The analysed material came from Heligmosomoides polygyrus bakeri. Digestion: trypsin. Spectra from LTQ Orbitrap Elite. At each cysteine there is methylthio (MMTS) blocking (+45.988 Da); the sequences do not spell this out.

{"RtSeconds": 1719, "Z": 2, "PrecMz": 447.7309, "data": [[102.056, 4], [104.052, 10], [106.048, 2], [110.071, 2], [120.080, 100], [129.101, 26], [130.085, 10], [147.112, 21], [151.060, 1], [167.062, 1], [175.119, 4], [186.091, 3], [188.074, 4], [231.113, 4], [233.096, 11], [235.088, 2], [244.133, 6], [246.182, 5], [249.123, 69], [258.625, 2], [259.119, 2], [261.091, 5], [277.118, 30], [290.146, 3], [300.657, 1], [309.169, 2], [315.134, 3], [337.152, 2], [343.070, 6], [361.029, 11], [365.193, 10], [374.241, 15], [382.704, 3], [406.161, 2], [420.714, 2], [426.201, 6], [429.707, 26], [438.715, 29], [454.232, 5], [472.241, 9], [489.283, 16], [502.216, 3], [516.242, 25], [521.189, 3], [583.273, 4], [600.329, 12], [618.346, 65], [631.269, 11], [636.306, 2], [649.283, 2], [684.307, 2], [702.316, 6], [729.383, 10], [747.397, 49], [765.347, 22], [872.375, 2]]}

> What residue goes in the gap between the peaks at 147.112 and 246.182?
They sit 99.070 apart, and that matches valine (V) (residue mass 99.068).

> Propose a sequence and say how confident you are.
1) FEEDKVK | 99%

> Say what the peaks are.
102.056 immonium E
120.080 immonium F
129.101 y1-H2O
130.085 y1-NH3
147.112 y1
246.182 y2
249.123 a2
277.118 b2
365.193 y6-H2O²⁺
406.161 b3
472.241 internal-EDKV
502.216 internal-EEDK
521.189 b4
618.346 y5
631.269 b5-H2O
649.283 b5
729.383 y6-H2O

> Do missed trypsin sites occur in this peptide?
Missed sites: 1, after K5.

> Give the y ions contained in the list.
y1, y2 and y5.